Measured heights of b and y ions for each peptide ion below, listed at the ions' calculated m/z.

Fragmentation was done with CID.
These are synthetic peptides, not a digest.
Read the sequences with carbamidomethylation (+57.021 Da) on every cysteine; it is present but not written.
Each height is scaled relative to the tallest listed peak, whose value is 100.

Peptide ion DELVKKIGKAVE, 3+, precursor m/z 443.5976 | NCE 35
peak_mz:148.060 | int:11 | label:y1 / peak_mz:245.077 | int:37 | label:b2 / peak_mz:247.129 | int:2 | label:y2 /
peak_mz:252.145 | int:1 | label:y5++ / peak_mz:293.166 | int:1 | label:b5++ / peak_mz:308.687 | int:13 | label:y6++ /
peak_mz:318.166 | int:1 | label:y3 / peak_mz:357.213 | int:2 | label:b6++ / peak_mz:358.161 | int:14 | label:b3 /
peak_mz:372.734 | int:8 | label:y7++ / peak_mz:413.755 | int:9 | label:b7++ / peak_mz:436.782 | int:3 | label:y8++ /
peak_mz:442.266 | int:1 | label:b8++ / peak_mz:446.261 | int:1 | label:y4 / peak_mz:457.229 | int:5 | label:b4 /
peak_mz:486.316 | int:32 | label:y9++ / peak_mz:503.282 | int:33 | label:y5 / peak_mz:506.314 | int:5 | label:b9++ /
peak_mz:541.832 | int:5 | label:b10++ / peak_mz:542.858 | int:100 | label:y10++ / peak_mz:585.324 | int:1 | label:b5 /
peak_mz:591.366 | int:36 | label:b11++ / peak_mz:607.379 | int:6 | label:y11++ / peak_mz:616.366 | int:16 | label:y6 /
peak_mz:713.419 | int:9 | label:b6 / peak_mz:744.461 | int:9 | label:y7 / peak_mz:826.503 | int:1 | label:b7 /
peak_mz:872.556 | int:2 | label:y8 / peak_mz:883.525 | int:1 | label:b8 / peak_mz:971.625 | int:1 | label:y9 /
peak_mz:1011.620 | int:1 | label:b9 / peak_mz:1082.657 | int:1 | label:b10

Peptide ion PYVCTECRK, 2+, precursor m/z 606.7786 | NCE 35
peak_mz:261.123 | int:61 | label:b2 / peak_mz:296.647 | int:1 | label:y4++ / peak_mz:303.214 | int:5 | label:y2 /
peak_mz:347.171 | int:1 | label:y5++ / peak_mz:360.192 | int:25 | label:b3 / peak_mz:427.186 | int:8 | label:y6++ /
peak_mz:463.245 | int:33 | label:y3 / peak_mz:476.721 | int:76 | label:y7++ / peak_mz:520.222 | int:17 | label:b4 /
peak_mz:533.726 | int:22 | label:b8++ / peak_mz:558.252 | int:63 | label:y8++ / peak_mz:592.287 | int:29 | label:y4 /
peak_mz:621.270 | int:3 | label:b5 / peak_mz:693.335 | int:42 | label:y5 / peak_mz:750.313 | int:12 | label:b6 /
peak_mz:853.365 | int:100 | label:y6 / peak_mz:910.343 | int:3 | label:b7 / peak_mz:952.434 | int:93 | label:y7 /
peak_mz:1066.444 | int:6 | label:b8 / peak_mz:1115.497 | int:11 | label:y8

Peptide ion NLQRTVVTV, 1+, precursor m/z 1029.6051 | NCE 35
peak_mz:318.202 | int:1 | label:y3 / peak_mz:356.193 | int:20 | label:b3 / peak_mz:417.271 | int:1 | label:y4 /
peak_mz:512.294 | int:74 | label:b4 / peak_mz:518.318 | int:4 | label:y5 / peak_mz:613.342 | int:38 | label:b5 /
peak_mz:674.420 | int:25 | label:y6 / peak_mz:712.410 | int:38 | label:b6 / peak_mz:802.478 | int:21 | label:y7 /
peak_mz:811.478 | int:79 | label:b7 / peak_mz:912.526 | int:100 | label:b8 / peak_mz:915.562 | int:20 | label:y8

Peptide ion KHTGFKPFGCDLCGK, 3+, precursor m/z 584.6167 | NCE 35
peak_mz:184.108 | int:1 | label:b3++ / peak_mz:204.134 | int:1 | label:y2 / peak_mz:239.128 | int:2 | label:y4++ /
peak_mz:266.161 | int:3 | label:b2 / peak_mz:286.153 | int:1 | label:b5++ / peak_mz:296.642 | int:1 | label:y5++ /
peak_mz:350.200 | int:1 | label:b6++ / peak_mz:364.165 | int:1 | label:y3 / peak_mz:367.209 | int:2 | label:b3 /
peak_mz:376.657 | int:1 | label:y6++ / peak_mz:405.168 | int:1 | label:y7++ / peak_mz:424.230 | int:1 | label:b4 /
peak_mz:472.261 | int:3 | label:b8++ / peak_mz:477.249 | int:8 | label:y4 / peak_mz:478.702 | int:2 | label:y8++ /
peak_mz:500.772 | int:1 | label:b9++ / peak_mz:527.228 | int:14 | label:y9++ / peak_mz:571.299 | int:3 | label:b5 /
peak_mz:591.276 | int:1 | label:y10++ / peak_mz:592.276 | int:1 | label:y5 / peak_mz:638.301 | int:5 | label:b11++ /
peak_mz:664.810 | int:2 | label:y11++ / peak_mz:693.321 | int:20 | label:y12++ / peak_mz:694.843 | int:5 | label:b12++ /
peak_mz:699.394 | int:27 | label:b6 / peak_mz:743.844 | int:66 | label:y13++ / peak_mz:752.307 | int:2 | label:y6 /
peak_mz:774.858 | int:1 | label:b13++ / peak_mz:796.446 | int:1 | label:b7 / peak_mz:803.369 | int:36 | label:b14++ /
peak_mz:809.328 | int:4 | label:y7 / peak_mz:812.374 | int:100 | label:y14++ / peak_mz:943.515 | int:1 | label:b8 /
peak_mz:956.396 | int:3 | label:y8 / peak_mz:1053.449 | int:5 | label:y9 / peak_mz:1181.544 | int:1 | label:y10 /
peak_mz:1328.613 | int:1 | label:y11 / peak_mz:1385.634 | int:1 | label:y12 / peak_mz:1388.678 | int:1 | label:b12 /
peak_mz:1486.682 | int:1 | label:y13

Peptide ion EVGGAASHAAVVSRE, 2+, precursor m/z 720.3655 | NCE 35
peak_mz:229.118 | int:1 | label:b2 / peak_mz:286.140 | int:1 | label:b3 / peak_mz:304.162 | int:5 | label:y2 /
peak_mz:343.161 | int:2 | label:b4 / peak_mz:355.167 | int:1 | label:b8++ / peak_mz:366.206 | int:1 | label:y7++ /
peak_mz:390.685 | int:1 | label:b9++ / peak_mz:391.194 | int:32 | label:y3 / peak_mz:414.198 | int:2 | label:b5 /
peak_mz:426.204 | int:1 | label:b10++ / peak_mz:434.735 | int:7 | label:y8++ / peak_mz:475.738 | int:1 | label:b11++ /
peak_mz:478.251 | int:8 | label:y9++ / peak_mz:485.235 | int:3 | label:b6 / peak_mz:490.262 | int:62 | label:y4 /
peak_mz:513.770 | int:8 | label:y10++ / peak_mz:525.272 | int:1 | label:b12++ / peak_mz:549.289 | int:8 | label:y11++ /
peak_mz:568.788 | int:1 | label:b13++ / peak_mz:572.267 | int:4 | label:b7 / peak_mz:577.799 | int:16 | label:y12++ /
peak_mz:589.330 | int:35 | label:y5 / peak_mz:606.310 | int:100 | label:y13++ / peak_mz:646.839 | int:27 | label:b14++ /
peak_mz:655.844 | int:24 | label:y14++ / peak_mz:660.367 | int:57 | label:y6 / peak_mz:709.326 | int:6 | label:b8 /
peak_mz:731.405 | int:59 | label:y7 / peak_mz:780.363 | int:21 | label:b9 / peak_mz:851.401 | int:19 | label:b10 /
peak_mz:868.464 | int:57 | label:y8 / peak_mz:950.469 | int:36 | label:b11 / peak_mz:955.496 | int:70 | label:y9 /
peak_mz:1026.533 | int:43 | label:y10 / peak_mz:1049.537 | int:23 | label:b12 / peak_mz:1097.570 | int:6 | label:y11 /
peak_mz:1136.569 | int:3 | label:b13 / peak_mz:1154.591 | int:3 | label:y12 / peak_mz:1211.613 | int:15 | label:y13 /
peak_mz:1292.671 | int:1 | label:b14 / peak_mz:1310.681 | int:1 | label:y14

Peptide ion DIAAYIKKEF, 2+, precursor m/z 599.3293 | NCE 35
peak_mz:229.118 | int:23 | label:b2 / peak_mz:295.129 | int:2 | label:y2 / peak_mz:300.155 | int:29 | label:b3 /
peak_mz:332.705 | int:1 | label:y5++ / peak_mz:371.193 | int:17 | label:b4 / peak_mz:388.221 | int:1 | label:b7++ /
peak_mz:414.237 | int:8 | label:y6++ / peak_mz:423.224 | int:17 | label:y3 / peak_mz:449.755 | int:12 | label:y7++ /
peak_mz:452.269 | int:1 | label:b8++ / peak_mz:485.274 | int:100 | label:y8++ / peak_mz:516.790 | int:43 | label:b9++ /
peak_mz:534.256 | int:16 | label:b5 / peak_mz:541.816 | int:44 | label:y9++ / peak_mz:551.319 | int:19 | label:y4 /
peak_mz:647.340 | int:10 | label:b6 / peak_mz:664.403 | int:28 | label:y5 / peak_mz:775.435 | int:2 | label:b7 /
peak_mz:827.466 | int:48 | label:y6 / peak_mz:898.503 | int:31 | label:y7 / peak_mz:903.530 | int:20 | label:b8 /
peak_mz:969.540 | int:35 | label:y8 / peak_mz:1032.572 | int:3 | label:b9

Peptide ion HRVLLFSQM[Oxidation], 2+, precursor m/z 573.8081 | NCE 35
peak_mz:166.053 | int:9 | label:y1 / peak_mz:294.112 | int:29 | label:y2 / peak_mz:294.167 | int:29 | label:b2 /
peak_mz:310.206 | int:3 | label:b5++ / peak_mz:381.144 | int:37 | label:y3 / peak_mz:383.740 | int:8 | label:b6++ /
peak_mz:393.236 | int:8 | label:b3 / peak_mz:427.256 | int:10 | label:b7++ / peak_mz:491.285 | int:39 | label:b8++ /
peak_mz:505.279 | int:2 | label:y8++ / peak_mz:506.320 | int:52 | label:b4 / peak_mz:528.212 | int:50 | label:y4 /
peak_mz:619.404 | int:85 | label:b5 / peak_mz:641.296 | int:26 | label:y5 / peak_mz:754.380 | int:5 | label:y6 /
peak_mz:766.472 | int:100 | label:b6 / peak_mz:853.449 | int:32 | label:y7 / peak_mz:853.504 | int:32 | label:b7 /
peak_mz:981.563 | int:40 | label:b8 / peak_mz:1009.550 | int:4 | label:y8

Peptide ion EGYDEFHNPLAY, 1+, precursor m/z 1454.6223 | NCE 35
peak_mz:463.255 | int:1 | label:y4 / peak_mz:465.162 | int:1 | label:b4 / peak_mz:577.298 | int:2 | label:y5 /
peak_mz:594.204 | int:1 | label:b5 / peak_mz:714.357 | int:11 | label:y6 / peak_mz:741.273 | int:2 | label:b6 /
peak_mz:861.425 | int:7 | label:y7 / peak_mz:878.332 | int:30 | label:b7 / peak_mz:990.468 | int:7 | label:y8 /
peak_mz:992.374 | int:100 | label:b8 / peak_mz:1089.427 | int:4 | label:b9 / peak_mz:1105.495 | int:2 | label:y9 /
peak_mz:1202.511 | int:28 | label:b10 / peak_mz:1268.558 | int:3 | label:y10 / peak_mz:1273.548 | int:98 | label:b11 /
peak_mz:1325.580 | int:5 | label:y11

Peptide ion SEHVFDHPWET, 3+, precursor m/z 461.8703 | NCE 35
peak_mz:217.082 | int:6 | label:b2 / peak_mz:227.108 | int:1 | label:b4++ / peak_mz:249.108 | int:1 | label:y2 /
peak_mz:300.642 | int:1 | label:b5++ / peak_mz:335.153 | int:1 | label:y5++ / peak_mz:354.141 | int:2 | label:b3 /
peak_mz:358.156 | int:1 | label:b6++ / peak_mz:392.667 | int:1 | label:y6++ / peak_mz:426.685 | int:11 | label:b7++ /
peak_mz:435.187 | int:1 | label:y3 / peak_mz:453.209 | int:4 | label:b4 / peak_mz:466.201 | int:1 | label:y7++ /
peak_mz:475.212 | int:1 | label:b8++ / peak_mz:532.240 | int:1 | label:y4 / peak_mz:568.251 | int:18 | label:b9++ /
peak_mz:584.265 | int:1 | label:y9++ / peak_mz:600.278 | int:8 | label:b5 / peak_mz:632.773 | int:100 | label:b10++ /
peak_mz:648.786 | int:1 | label:y10++ / peak_mz:669.299 | int:1 | label:y5 / peak_mz:715.305 | int:4 | label:b6 /
peak_mz:784.326 | int:1 | label:y6 / peak_mz:852.363 | int:1 | label:b7 / peak_mz:949.416 | int:1 | label:b8 /
peak_mz:1030.463 | int:1 | label:y8 / peak_mz:1135.496 | int:1 | label:b9

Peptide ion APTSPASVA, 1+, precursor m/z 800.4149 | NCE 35
peak_mz:270.145 | int:1 | label:b3 / peak_mz:276.155 | int:1 | label:y3 / peak_mz:347.193 | int:1 | label:y4 /
peak_mz:357.177 | int:4 | label:b4 / peak_mz:444.245 | int:47 | label:y5 / peak_mz:454.230 | int:16 | label:b5 /
peak_mz:525.267 | int:27 | label:b6 / peak_mz:531.277 | int:12 | label:y6 / peak_mz:612.299 | int:21 | label:b7 /
peak_mz:632.325 | int:2 | label:y7 / peak_mz:711.367 | int:100 | label:b8 / peak_mz:729.378 | int:7 | label:y8